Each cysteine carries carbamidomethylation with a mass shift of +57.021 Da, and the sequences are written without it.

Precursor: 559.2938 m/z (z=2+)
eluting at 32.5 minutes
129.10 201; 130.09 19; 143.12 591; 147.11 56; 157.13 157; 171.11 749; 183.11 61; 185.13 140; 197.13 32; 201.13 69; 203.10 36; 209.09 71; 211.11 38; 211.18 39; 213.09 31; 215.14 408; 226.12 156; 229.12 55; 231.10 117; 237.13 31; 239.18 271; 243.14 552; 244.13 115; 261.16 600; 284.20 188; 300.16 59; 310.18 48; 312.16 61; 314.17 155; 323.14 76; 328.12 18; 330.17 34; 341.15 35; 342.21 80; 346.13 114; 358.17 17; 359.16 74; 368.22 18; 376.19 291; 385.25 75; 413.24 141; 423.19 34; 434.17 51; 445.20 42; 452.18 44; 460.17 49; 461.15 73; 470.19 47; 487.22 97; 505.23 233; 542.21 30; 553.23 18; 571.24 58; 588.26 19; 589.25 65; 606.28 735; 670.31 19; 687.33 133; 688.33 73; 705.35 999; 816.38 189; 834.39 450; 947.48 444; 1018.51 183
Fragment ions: y1 +K 147.11, y2 +N 261.16, y3 +D 376.19, y4 +E 505.23, y5 +T 606.28, y6 +V 705.35, y7 +E 834.39, y8 +L 947.48, y9 +A 1018.51, b2 +VA 171.11, b3 +L 284.20, b4 +E 413.24, y1-H2O 129.10, y1-NH3 130.09, y2-NH3 244.13, y3-H2O 358.17, y3-NH3 359.16, y4-H2O 487.22, y5-H2O 588.26, y5-NH3 589.25, y6-H2O 687.33, y7-H2O 816.38, a2 143.12, a4 385.25, int AL-CO 157.13, int VT-H2O 183.11, int AL 185.13, int VT 201.13, int TE-CO 203.10, int EV-H2O 211.11, int TE-H2O 213.09, int LE-CO 215.14, int EV 229.12, int TE 231.10, int LE 243.14, int EVT-H2O 312.16, int ALE 314.17, int TED-H2O 328.12, int EVT 330.17, int LEV 342.21, int TED 346.13, int VTED 445.20, int TEDN 460.17
Interpretation: VALEVTEDNK (almost certain)
Modifications: none
Precursor error: +6.1 ppm
Matched intensity: 87%
Backbone bonds with an ion: 9 of 9
From protein: DNA-directed primase/polymerase protein (PRIMPOL, Q96LW4)
Position in protein: 302-311
Protein's organism: Homo sapiens

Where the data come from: The sample was prepared from Homo sapiens. Cleaved with trypsin. Fragmentation technique: HCD.